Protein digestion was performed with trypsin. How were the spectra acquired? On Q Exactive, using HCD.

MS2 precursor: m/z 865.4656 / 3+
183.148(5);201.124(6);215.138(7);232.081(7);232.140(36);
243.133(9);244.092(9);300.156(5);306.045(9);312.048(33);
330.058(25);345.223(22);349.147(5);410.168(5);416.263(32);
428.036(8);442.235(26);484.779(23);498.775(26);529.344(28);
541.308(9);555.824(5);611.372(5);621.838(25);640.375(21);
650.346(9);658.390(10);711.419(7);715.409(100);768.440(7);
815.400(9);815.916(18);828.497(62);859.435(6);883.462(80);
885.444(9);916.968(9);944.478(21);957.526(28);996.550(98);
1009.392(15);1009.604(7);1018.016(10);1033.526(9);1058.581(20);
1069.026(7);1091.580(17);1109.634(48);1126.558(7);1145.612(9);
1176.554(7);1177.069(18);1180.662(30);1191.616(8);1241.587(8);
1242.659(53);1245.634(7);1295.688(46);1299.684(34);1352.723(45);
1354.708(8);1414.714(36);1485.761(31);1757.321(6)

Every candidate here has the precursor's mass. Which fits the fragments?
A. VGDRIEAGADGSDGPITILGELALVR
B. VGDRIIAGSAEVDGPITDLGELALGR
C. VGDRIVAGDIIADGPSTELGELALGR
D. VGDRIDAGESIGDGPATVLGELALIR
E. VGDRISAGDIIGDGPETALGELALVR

Answer: C
Match counts for b and y ions: 2 for A, 9 for B, 29 for C, 1 for D and 2 for E.

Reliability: high
Ion assignments: 215.138: int. EL-CO | 232.140: y2+ | 243.133: int. EL | 244.092: int. AGD | 300.156: int. IAD | 345.223: y3+ | 416.263: y4+ | 442.235: b9++ | 498.775: b10++ | 529.344: y5+ | 541.308: b5+ | 621.838: y12++ | 640.375: b6+ | 650.346: y13++ | 658.390: y6+ | 711.419: b7+ | 715.409: y7+ | 768.440: b8+ | 828.497: y8+ | 883.462: b9+ | 957.526: y9+ | 996.550: b10+ | 1033.526: b21++ | 1058.581: y10+ | 1109.634: b11+ | 1145.612: y11+ | 1180.662: b12+ | 1242.659: y12+ | 1295.688: b13+ | 1299.684: y13+ | 1352.723: b14+ | 1414.714: y14+ | 1485.761: y15+